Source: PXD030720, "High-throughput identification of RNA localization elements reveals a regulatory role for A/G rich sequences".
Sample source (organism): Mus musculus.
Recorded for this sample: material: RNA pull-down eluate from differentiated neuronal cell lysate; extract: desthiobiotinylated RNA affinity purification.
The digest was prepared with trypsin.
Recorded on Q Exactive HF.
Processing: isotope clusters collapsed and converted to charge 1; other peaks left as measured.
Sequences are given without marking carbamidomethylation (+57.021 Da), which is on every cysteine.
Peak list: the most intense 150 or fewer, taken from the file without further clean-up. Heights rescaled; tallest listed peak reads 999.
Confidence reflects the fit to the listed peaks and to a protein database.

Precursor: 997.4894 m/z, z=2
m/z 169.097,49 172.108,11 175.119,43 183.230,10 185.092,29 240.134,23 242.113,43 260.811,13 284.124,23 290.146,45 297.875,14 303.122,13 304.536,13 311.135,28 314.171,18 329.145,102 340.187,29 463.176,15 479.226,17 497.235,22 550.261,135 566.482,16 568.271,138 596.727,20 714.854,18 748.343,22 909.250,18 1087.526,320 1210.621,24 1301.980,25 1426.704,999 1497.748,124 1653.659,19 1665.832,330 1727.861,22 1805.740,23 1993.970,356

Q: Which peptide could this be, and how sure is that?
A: SPGSPAAPELPIETELDDR
Estimated probability: 0.99

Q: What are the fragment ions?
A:
* 1426.70 = y12
* 1993.97 = precursor
* 1665.83 = y15
* 1087.53 = y9
* 568.27 = b7
* 550.26 = b7-18
* 1497.75 = y13
* 329.15 = b4
* 169.10 = int(PA)
* 290.15 = y2
* 175.12 = y1
* 242.11 = b3
* 340.19 = int(PEL)
* 185.09 = b2
* 311.14 = b4-18
* 240.13 = int(PAA)
* 497.24 = b6
* 748.34 = y6
* 479.23 = b6-18

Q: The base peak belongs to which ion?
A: The ion observed at m/z 1426.704 is y12. It represents the last 12 residues (PELPIETELDDR), charge 1+.

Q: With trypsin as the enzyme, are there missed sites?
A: The peptide contains none.

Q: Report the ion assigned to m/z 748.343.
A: Ion y6 is the peak at m/z 748.343: the last 6 residues (TELDDR), charge 1+.

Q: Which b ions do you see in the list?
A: b2, b3, b4, b6 and b7.